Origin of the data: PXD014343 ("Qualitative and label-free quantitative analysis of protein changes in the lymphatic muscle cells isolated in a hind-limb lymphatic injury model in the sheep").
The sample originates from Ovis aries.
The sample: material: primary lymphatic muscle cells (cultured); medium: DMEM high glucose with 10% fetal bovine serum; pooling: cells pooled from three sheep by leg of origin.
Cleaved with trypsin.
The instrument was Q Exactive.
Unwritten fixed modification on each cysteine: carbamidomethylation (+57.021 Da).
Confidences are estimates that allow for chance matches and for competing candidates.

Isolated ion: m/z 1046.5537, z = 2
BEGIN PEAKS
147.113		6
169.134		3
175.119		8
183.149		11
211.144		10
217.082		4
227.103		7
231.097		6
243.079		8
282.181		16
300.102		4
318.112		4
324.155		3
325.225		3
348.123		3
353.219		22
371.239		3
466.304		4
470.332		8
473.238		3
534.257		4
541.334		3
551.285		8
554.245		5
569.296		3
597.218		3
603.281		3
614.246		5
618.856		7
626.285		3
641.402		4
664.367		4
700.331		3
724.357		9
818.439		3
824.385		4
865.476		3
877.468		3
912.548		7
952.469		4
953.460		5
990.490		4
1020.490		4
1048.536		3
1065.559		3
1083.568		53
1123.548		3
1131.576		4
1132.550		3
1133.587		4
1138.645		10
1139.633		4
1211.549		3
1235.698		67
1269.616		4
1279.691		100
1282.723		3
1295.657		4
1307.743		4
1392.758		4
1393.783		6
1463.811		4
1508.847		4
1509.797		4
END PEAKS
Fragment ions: 147.113 is y(1), 470.332 is y(4), 641.402 is y(6), 1083.568 is y(10), 1279.691 is y(12), 1392.758 is y(13), 1463.811 is y(14), 217.082 is b(2), 348.123 is b(3), 700.331 is b(7), 1065.559 is y(10)-H2O, 282.181 is PLA internal, 353.219 is PLAA internal, 466.304 is PLAAL internal, 614.246 is PSEEGN internal
Interpretation: SEMPLAALPVPSEEGNPLLK
Confidence in the match: highly likely
Molecular formula: C93H154N22O30S | Theoretical neutral mass: 2091.0922 Da | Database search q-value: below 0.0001
Likely interfering peptide: EMGLPPETEAVLDKDMAAPPETEVIVPVR, 3+, precursor 1045.20. Ions: 175.119 is y(1), 318.112 is b(3), 371.239 is y(3), 912.548 is y(8), 1138.645 is y(10), 1235.698 is y(11)